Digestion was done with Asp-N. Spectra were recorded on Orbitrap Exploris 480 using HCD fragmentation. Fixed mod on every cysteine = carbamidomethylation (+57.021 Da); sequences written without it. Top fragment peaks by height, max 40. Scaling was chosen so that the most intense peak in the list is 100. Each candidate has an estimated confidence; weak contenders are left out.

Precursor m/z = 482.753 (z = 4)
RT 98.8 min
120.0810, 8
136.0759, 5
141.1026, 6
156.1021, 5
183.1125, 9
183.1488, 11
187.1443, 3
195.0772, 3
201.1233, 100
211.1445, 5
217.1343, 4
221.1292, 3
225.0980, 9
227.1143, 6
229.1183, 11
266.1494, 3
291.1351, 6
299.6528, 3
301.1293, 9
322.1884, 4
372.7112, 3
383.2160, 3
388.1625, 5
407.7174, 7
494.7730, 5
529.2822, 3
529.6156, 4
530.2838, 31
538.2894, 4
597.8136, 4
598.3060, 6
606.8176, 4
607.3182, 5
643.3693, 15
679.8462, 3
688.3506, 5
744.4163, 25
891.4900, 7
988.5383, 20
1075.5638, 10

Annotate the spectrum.
mz,ion
201.12,a2
530.28,y4
744.42,y6
988.54,y8
643.37,y5
183.15,PL-CO internal
229.12,b2
1075.56,y9
225.10,HS internal
301.13,YH internal
120.08,immonium F
891.49,y7
227.11,y2
598.31,y10-NH3(2+)
388.16,YHS internal
607.32,y10(2+)+i
688.35,y11(2+)
211.14,PL internal
494.77,y8(2+)
136.08,immonium Y
538.29,y9(2+)
597.81,y10-H2O(2+)
606.82,y10(2+)
322.19,y5(2+)
529.62,y13(3+)+i
372.71,y6(2+)
383.22,y3
529.28,y13(3+)

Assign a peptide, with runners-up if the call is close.
#1 DLNPLYHSPFTIFRHA (prob. 0.99)

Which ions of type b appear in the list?
b2.

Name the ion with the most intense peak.
The peak at m/z 201.1233 comes from a2, that is, the first 2 residues (DL), charge 1+, minus CO.

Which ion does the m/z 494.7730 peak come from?
m/z 494.7730 is due to y8(2+), that is, the last 8 residues (PFTIFRHA), charge 2+.